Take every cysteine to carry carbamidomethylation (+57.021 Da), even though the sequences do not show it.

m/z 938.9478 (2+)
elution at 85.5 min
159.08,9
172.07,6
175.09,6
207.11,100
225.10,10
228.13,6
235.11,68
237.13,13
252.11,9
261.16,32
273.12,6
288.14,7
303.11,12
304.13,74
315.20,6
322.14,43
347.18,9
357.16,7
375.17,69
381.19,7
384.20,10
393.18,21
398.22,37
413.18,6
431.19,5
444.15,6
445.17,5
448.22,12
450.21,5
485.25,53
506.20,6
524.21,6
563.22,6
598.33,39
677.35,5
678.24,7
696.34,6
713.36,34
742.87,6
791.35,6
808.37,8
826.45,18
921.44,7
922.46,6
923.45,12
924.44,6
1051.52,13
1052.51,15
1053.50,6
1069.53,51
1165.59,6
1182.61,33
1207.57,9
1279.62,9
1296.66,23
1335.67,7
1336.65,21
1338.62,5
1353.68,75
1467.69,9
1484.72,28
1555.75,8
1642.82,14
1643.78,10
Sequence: SFSAMGNLENLDLSHNK 99%
Modifications: none | Calculated monoisotopic mass: 1875.8785 Da | Protein: Uncharacterized protein (A0A8R1WG48) | Residues: 399-415 | Observed mass: 1875.881 Da | Residues the ladder does not order: S1-F2, E9-N10, N16-K17
Fragment assignments: 159.08 internal SA | 172.07 internal GN | 207.11 a2 | 225.10 internal SH | 228.13 internal NL | 235.11 b2 | 252.11 internal HN | 261.16 y2 | 303.11 internal MGN | 304.13 b3-H2O | 322.14 b3 | 375.17 b4-H2O | 381.19 y3-NH3 | 393.18 b4 | 398.22 y3 | 485.25 y4 | 506.20 b5-H2O | 524.21 b5 | 598.33 y5 | 696.34 y6-NH3 | 713.36 y6 | 742.87 y13^2 | 808.37 b8 | 826.45 y7 | 923.45 y8-NH3 | 1051.52 y9-H2O | 1052.51 y9-NH3 | 1069.53 y9 | 1165.59 y10-NH3 | 1182.61 y10 | 1279.62 y11-NH3 | 1296.66 y11 | 1335.67 y12-H2O | 1336.65 y12-NH3 | 1353.68 y12 | 1467.69 y13-NH3 | 1484.72 y13 | 1555.75 y14

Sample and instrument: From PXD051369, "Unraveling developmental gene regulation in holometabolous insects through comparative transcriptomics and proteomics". Taxonomy: Bombyx mori. Experimental condition: material: whole animal; time: egg, freshly laid (white); stage: egg. Digestion enzyme: trypsin. The instrument was Orbitrap Exploris 480, and the fragmentation method was HCD.